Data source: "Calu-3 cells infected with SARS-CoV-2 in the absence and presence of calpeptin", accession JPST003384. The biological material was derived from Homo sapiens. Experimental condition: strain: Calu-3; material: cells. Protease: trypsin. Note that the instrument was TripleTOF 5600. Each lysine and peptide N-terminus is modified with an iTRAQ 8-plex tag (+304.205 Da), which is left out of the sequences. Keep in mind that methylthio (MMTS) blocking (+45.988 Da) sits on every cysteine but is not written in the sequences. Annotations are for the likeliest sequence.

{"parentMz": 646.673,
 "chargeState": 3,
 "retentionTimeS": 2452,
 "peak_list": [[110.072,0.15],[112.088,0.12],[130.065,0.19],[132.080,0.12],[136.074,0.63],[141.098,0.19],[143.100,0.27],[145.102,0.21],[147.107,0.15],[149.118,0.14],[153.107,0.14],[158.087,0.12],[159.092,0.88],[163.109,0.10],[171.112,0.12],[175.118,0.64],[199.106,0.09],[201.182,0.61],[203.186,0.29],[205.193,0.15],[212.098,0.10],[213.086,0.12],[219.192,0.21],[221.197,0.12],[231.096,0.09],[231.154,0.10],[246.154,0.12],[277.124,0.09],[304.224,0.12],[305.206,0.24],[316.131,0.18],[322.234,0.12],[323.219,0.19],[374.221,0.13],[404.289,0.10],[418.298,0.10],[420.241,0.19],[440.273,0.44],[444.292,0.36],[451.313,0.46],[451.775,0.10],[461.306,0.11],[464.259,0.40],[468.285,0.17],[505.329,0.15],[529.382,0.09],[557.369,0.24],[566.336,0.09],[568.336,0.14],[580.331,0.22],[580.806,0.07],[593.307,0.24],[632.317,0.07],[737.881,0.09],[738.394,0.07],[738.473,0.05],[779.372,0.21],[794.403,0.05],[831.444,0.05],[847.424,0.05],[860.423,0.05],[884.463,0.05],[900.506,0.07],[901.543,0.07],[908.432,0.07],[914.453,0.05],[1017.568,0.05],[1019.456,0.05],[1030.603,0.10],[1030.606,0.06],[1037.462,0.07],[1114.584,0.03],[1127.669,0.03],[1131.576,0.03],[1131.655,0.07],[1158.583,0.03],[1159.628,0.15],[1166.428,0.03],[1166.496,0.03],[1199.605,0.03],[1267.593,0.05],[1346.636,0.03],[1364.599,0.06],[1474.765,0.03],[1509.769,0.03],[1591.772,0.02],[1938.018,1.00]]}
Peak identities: Imm-W = 159.092, y1 = 175.118, y2 = 246.154, b1 = 461.306, y4 = 464.259, b2-NH3 = 557.369, y5 = 593.307, b9++ = 737.881, y6 = 779.372, b5 = 901.543, y7 = 908.432, y8-H2O = 1019.456, b6 = 1030.603, y8 = 1037.462, b7 = 1159.628, y9 = 1166.496, y11 = 1364.599, b9 = 1474.765
Candidate sequences:
- RLPTEEEWEFAAR, confident, 99%
Calculated monoisotopic mass: 1936.9950 Da; Bond coverage: 10 of 12; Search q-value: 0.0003; Observed mass: 1936.997 Da; Residues the ladder does not order: P3-T4, F10-A11